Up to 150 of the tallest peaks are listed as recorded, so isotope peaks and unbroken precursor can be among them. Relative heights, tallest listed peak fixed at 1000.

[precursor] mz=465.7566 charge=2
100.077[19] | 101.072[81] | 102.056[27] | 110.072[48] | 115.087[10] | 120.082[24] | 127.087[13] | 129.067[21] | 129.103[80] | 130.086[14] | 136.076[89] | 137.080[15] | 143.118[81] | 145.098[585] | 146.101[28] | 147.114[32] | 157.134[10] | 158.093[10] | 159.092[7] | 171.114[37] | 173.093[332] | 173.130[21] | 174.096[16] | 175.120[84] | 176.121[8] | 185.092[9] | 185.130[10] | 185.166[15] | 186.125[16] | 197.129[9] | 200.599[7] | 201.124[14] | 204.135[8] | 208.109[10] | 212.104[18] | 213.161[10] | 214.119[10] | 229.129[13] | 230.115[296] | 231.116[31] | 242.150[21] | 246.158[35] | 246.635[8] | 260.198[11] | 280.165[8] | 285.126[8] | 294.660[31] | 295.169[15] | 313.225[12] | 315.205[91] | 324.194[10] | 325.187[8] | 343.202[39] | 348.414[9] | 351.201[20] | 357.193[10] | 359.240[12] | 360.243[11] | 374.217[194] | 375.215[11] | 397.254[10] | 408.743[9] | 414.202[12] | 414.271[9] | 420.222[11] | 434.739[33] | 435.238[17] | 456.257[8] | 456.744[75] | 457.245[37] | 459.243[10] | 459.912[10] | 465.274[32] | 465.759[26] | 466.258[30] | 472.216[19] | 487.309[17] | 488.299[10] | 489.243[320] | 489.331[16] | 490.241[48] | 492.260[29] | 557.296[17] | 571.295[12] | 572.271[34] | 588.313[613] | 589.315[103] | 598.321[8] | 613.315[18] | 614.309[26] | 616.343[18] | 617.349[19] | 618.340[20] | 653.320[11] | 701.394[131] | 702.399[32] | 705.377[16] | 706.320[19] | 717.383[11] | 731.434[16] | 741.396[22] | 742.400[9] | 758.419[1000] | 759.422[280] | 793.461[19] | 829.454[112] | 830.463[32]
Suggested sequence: TAGLVDQAR (prob. 0.99)
Error: +6.0 ppm; Intensity explained: 80%; Cleavages seen: 8 of 8; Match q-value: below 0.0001; Protein match: Chemotaxis protein CheA (cheA-3, Q72AC5); Location: 495-503; Species: Nitratidesulfovibrio vulgaris; Measured neutral mass: 929.499 Da; Order not shown by the fragments: none
Fragment annotation:
175.120 → y1
246.158 → y2
374.217 → y3
489.243 → y4
588.313 → y5
294.660 → y5(2+)
701.394 → y6
351.201 → y6(2+)
758.419 → y7
829.454 → y8
173.093 → b2
230.115 → b3
343.202 → b4
557.296 → b6
158.093 → y1-NH3
229.129 → y2-NH3
357.193 → y3-NH3
472.216 → y4-NH3
741.396 → y7-NH3
212.104 → b3-H2O
325.187 → b4-H2O
145.098 → a2
315.205 → a4
465.759 → parent(2+)
129.067 → int. AG
143.118 → int. GL-CO
171.114 → int. GL
185.166 → int. LV-CO
213.161 → int. LV
242.150 → int. AGL
414.202 → int. VDQA
101.072 → immonium Q
146.101 → a2 isotope
174.096 → b2 isotope
176.121 → y1 isotope
231.116 → b3 isotope
466.258 → parent(2+) isotope
589.315 → y5 isotope
702.399 → y6 isotope
742.400 → y7-NH3 isotope
759.422 → y7 isotope
830.463 → y8 isotope

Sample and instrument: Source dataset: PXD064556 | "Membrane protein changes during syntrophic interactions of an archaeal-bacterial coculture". The study's record names Nitratidesulfovibrio vulgaris str. Hildenborough and Methanococcus maripaludis S2. Conditions of this sample: material: whole cells; medium: CCMA medium, anaerobic, 37 °C; time: stationary phase. Proteins were proteolysed with trypsin. Fragmentation was carried out by HCD, with Orbitrap Exploris 480 as the instrument.